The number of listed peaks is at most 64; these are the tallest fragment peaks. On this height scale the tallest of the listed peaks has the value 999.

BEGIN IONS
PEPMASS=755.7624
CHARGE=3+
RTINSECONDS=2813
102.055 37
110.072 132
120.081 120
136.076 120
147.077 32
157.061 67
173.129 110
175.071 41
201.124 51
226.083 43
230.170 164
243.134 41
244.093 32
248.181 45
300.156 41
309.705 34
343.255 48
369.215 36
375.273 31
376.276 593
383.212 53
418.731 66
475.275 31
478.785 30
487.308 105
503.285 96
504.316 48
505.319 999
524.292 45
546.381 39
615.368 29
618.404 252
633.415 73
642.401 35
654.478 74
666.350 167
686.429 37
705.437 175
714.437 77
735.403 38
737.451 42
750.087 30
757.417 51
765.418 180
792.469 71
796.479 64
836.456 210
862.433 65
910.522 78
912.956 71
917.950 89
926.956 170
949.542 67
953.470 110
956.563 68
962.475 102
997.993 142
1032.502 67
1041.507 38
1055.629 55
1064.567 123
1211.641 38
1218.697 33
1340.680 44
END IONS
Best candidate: (tmt)-ALSNVIEVYHNYSGIK(tmt)
Confidence: 98%
Molecular formula: C98[13C]8H167N23[15N]2O29 | Error: +3.7 ppm | Explained intensity: 27% | Backbone bonds with an ion: 10 of 15 | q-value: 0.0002 | Species: Rattus norvegicus | Stretches of unproven order: A1-N4, I6-E7, G14-I15
Interpreted peaks:
  376.276 y_1
  230.170 cleaved tag
  110.072 imm. H
  136.076 imm. Y
  910.522 y_6
  714.437 b_5
  633.415 y_4
  956.563 b_7
  796.479 y_5
  1055.629 b_8
  524.292 y_7^2+
  546.381 y_3
  735.403 b_11^2+
  102.055 imm. E
  1218.697 b_9
  750.087 precursor-17^3+
  615.368 b_4

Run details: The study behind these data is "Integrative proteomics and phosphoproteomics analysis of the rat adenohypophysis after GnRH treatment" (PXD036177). Species of origin: Rattus norvegicus. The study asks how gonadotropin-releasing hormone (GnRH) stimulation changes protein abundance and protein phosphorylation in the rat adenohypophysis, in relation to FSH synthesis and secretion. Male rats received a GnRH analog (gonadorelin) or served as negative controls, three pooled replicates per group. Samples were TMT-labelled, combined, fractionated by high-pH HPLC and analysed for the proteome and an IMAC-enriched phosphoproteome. Proteolytic enzyme: trypsin. Spectra from Q Exactive HF, fragmentation method HCD.